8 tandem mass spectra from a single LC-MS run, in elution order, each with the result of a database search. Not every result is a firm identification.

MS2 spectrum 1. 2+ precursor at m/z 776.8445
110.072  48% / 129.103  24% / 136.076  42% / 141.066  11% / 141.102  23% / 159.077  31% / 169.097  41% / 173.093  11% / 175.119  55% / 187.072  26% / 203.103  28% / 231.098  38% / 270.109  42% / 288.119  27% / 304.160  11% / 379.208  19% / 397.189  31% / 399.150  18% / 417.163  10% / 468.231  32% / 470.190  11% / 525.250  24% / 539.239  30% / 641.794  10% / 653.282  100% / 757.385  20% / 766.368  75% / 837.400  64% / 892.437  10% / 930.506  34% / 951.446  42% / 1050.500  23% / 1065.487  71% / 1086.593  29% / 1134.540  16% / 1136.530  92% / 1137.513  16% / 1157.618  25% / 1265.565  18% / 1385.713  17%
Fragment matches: nothing assigned
Match: unknown

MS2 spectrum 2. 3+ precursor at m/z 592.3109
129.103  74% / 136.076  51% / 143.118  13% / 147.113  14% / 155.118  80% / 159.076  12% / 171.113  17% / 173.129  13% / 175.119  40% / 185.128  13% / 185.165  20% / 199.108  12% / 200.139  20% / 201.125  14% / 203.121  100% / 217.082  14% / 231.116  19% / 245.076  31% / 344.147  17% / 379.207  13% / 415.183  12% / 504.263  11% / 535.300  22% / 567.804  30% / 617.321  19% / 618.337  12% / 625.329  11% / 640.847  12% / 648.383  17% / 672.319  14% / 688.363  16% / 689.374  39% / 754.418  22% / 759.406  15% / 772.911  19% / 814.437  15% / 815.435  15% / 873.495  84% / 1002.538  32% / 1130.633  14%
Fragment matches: 175.119: y1+, 754.418: b7+, 617.321: y5+, 688.363: y6+, 759.406: y7+
Match: RLLAEGNFDAAAEEIR (medium)

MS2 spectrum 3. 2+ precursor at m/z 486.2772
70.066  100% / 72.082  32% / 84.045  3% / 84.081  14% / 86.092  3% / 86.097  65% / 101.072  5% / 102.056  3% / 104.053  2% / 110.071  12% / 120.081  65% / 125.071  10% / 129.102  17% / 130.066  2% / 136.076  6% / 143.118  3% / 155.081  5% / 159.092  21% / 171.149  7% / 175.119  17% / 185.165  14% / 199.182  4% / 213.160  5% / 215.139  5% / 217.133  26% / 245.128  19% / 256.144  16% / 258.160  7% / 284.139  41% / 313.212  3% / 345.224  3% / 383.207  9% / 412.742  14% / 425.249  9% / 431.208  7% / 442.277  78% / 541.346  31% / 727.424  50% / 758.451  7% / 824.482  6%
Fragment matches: nothing assigned
Match: unassigned

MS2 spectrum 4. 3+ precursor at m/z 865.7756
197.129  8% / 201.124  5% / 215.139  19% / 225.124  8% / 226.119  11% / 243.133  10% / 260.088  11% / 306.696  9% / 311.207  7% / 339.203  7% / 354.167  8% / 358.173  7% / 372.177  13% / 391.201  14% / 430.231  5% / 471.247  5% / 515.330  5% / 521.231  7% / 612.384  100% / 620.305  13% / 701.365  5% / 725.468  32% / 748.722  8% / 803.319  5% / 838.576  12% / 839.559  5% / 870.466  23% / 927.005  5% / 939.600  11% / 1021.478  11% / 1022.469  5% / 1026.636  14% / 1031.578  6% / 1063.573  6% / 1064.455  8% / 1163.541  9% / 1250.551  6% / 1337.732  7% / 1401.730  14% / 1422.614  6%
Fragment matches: nothing assigned
Match: none found

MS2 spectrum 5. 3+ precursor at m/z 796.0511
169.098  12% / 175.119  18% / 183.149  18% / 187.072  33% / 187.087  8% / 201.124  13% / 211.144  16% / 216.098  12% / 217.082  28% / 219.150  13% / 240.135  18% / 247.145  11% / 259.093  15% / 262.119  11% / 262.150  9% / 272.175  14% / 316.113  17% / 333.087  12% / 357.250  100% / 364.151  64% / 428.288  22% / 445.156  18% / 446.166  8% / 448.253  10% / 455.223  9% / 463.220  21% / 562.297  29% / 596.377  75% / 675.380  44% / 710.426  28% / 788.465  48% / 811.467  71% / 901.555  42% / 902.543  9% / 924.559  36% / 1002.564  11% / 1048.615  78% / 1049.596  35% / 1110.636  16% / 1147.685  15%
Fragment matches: nothing assigned
Match: unassigned
Several fragments fit a peptide of similar m/z: GEEEVFLLLNSVSR [z=2] - 175.119: y1+, 187.072: b2+, 262.150: y2+, 316.113: b3+, 445.156: b4+, 448.253: y4+, 562.297: y5+, 675.380: y6+, 788.465: y7+, 1048.615: y9+, 1147.685: y10+

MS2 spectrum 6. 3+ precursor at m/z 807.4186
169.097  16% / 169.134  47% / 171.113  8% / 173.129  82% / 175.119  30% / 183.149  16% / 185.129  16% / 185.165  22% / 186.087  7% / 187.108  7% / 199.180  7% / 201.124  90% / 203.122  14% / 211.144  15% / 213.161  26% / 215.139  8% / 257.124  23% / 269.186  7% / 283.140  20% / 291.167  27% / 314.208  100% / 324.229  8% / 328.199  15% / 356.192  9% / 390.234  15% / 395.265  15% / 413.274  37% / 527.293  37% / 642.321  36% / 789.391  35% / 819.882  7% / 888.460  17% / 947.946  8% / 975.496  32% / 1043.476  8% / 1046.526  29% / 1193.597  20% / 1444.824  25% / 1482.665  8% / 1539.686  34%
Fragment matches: nothing assigned
Match: unidentified

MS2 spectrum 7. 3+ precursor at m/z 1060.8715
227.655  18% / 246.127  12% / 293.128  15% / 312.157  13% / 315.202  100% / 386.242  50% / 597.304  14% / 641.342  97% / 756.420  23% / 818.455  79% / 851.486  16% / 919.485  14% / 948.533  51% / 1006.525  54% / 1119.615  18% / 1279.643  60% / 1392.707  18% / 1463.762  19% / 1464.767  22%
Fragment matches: nothing assigned
Match: no confident match

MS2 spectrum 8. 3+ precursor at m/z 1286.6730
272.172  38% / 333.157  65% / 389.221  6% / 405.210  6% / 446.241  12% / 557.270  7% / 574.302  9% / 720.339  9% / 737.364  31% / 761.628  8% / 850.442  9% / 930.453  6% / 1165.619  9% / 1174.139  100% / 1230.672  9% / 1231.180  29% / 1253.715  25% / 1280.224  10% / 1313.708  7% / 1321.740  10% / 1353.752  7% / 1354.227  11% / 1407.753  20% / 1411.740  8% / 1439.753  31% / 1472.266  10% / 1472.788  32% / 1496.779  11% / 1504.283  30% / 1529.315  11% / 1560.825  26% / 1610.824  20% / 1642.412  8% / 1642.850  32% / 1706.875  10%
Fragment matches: nothing assigned
Match: unidentified

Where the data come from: Organism of origin: Myxococcus xanthus DK 1622. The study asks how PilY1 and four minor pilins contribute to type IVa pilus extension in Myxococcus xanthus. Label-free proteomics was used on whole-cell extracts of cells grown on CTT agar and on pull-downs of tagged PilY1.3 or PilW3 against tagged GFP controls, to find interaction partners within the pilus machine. Recorded for this sample: strain: DK1622 derivative. The sample was digested using trypsin. Instrument for these spectra: Q Exactive.